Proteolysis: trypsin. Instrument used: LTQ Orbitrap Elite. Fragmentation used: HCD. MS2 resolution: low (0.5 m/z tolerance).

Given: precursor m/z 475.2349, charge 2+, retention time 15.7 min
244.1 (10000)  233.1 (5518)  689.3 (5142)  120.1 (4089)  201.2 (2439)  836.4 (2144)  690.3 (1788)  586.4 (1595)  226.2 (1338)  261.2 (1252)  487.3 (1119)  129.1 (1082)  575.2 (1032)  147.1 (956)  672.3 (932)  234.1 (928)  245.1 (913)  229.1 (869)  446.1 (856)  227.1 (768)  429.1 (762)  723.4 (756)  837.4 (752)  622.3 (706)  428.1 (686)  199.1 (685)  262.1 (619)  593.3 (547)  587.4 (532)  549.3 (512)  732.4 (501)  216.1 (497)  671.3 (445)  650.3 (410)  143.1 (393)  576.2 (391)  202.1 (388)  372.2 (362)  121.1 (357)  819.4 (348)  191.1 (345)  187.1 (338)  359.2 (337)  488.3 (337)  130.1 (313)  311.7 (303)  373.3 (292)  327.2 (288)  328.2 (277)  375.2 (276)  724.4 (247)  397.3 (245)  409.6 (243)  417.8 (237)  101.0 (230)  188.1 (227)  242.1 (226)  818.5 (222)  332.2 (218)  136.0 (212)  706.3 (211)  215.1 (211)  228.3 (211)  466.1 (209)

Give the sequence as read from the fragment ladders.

The precursor at m/z 475.2349, charge 2+, has a neutral mass of 948.455 Da.

y series, read from the C-terminus, beginning at water plus a proton (19.018):
y1 147.1: +128.1 = K/Q
y2 244.1: +97.0 = P
y3 359.2: +115.1 = D
y5 575.2: +216.0 = a gap that may be C + L/I, or D + T, or E + S (this step gives no order)
y6 689.3: +114.1 = N
y7 836.4: +147.1 = F
Taking the last y ion from MH+ leaves 113.1 = L/I

Here is the b series, read from the N-terminus and starting from a proton (1.007):
b2 261.2: +260.2 = a gap that may be E + M, or F + L/I, or L/I + M(+15.99), or P + Y (this step gives no order)
b3 375.2: +114.0 = N
b? 706.3: +331.1 = a gap (residues unknown)
Subtracting water and the last b ion from MH+: 225.2 = a gap that may be K/Q + P (this step gives no order)

Combined: LFN[216.0]DP(K/Q). These steps give only the mass of each gap. Mass does not tell L from I, so L stands for either.

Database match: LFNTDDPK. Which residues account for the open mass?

216.0 = TD (calculated 216.075)
Total: 948.455 Da calculated, 948.455 Da from the precursor.

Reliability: almost certain, 99%
Fragment assignments: 147.1 -> y1 | 244.1 -> y2 | 359.2 -> y3 | 575.2 -> y5 | 689.3 -> y6 | 836.4 -> y7 | 261.2 -> b2 | 375.2 -> b3 | 706.3 -> b6 | 129.1 -> y1-H2O | 226.2 -> y2-H2O | 671.3 -> y6-H2O | 672.3 -> y6-NH3 | 233.1 -> a2 | 120.1 -> immonium F | 576.2 -> y5 13C | 690.3 -> y6 13C | 837.4 -> y7 13C